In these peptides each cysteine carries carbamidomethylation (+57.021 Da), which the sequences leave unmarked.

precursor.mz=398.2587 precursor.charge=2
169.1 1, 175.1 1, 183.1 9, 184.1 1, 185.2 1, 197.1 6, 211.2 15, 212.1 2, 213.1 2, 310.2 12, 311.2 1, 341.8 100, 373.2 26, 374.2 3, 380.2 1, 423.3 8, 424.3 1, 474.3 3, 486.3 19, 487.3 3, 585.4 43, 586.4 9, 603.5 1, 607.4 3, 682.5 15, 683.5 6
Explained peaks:
y1	175.1
a2	183.1
b2	211.2
b3	310.2
y6^2	341.8
y3	373.2
y3 13C	374.2
b4	423.3
b4 13C	424.3
y4	486.3
y4 13C	487.3
y5	585.4
y5 13C	586.4
b6-H2O	603.5
y6	682.5
y6 13C	683.5
Plausible peptides: {"IPVLPTR": "99%"}
Molecular formula: C37H66N10O9
Monoisotopic mass: 794.5014 Da
Error: +1.8 ppm
Bonds covered: 5 of 6
From protein: Polyribonucleotide nucleotidyltransferase (pnp, U1F923)
Observed mass: 794.503 Da
Specificity: one end was not made by the enzyme
Order not shown by the fragments: P5-T6

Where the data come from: Sample species: Cutibacterium granulosum DSM 20700. The sample was digested using trypsin. How were the spectra acquired? On Orbitrap Fusion Lumos, using CID. Fragment tolerance: 0.5 m/z.